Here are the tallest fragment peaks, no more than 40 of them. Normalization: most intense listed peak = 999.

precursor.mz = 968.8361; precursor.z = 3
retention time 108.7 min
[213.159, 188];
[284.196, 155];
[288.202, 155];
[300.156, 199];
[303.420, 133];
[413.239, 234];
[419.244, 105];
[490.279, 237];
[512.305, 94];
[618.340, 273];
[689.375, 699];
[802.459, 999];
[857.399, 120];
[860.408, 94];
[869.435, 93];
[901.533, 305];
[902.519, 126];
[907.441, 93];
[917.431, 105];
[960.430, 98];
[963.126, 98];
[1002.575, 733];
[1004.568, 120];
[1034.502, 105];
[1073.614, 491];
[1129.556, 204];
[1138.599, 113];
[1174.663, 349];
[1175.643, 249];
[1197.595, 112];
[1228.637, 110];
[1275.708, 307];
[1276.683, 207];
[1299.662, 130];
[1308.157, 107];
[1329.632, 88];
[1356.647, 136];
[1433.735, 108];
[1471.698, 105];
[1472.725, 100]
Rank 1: LVAEVASKTN[Deamidated]DVAGDGTTTATVLAQAMIR
Conf.: fair, 80%
Runners-up: none
Observed mass: 2903.486 Da
Fragment annotation: 213.16 [b2] | 284.20 [b3] | 288.20 [y2] | 300.16 [internal VAE] | 413.24 [b4] | 419.24 [y3] | 490.28 [y4] | 512.31 [b5] | 618.34 [y5] | 689.38 [y6] | 802.46 [y7] | 857.40 [b18-NH3^2+] | 901.53 [y8] | 907.44 [b19-H2O^2+] | 1002.58 [y9] | 1073.61 [y10] | 1129.56 [b11] | 1174.66 [y11] | 1228.64 [b12] | 1275.71 [y12] | 1299.66 [b13]

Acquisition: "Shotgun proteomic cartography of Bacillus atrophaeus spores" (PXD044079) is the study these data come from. Taxon: Bacillus atrophaeus ATCC 9372. The enzyme used for digestion was trypsin. Instrument of acquisition: Q Exactive HF.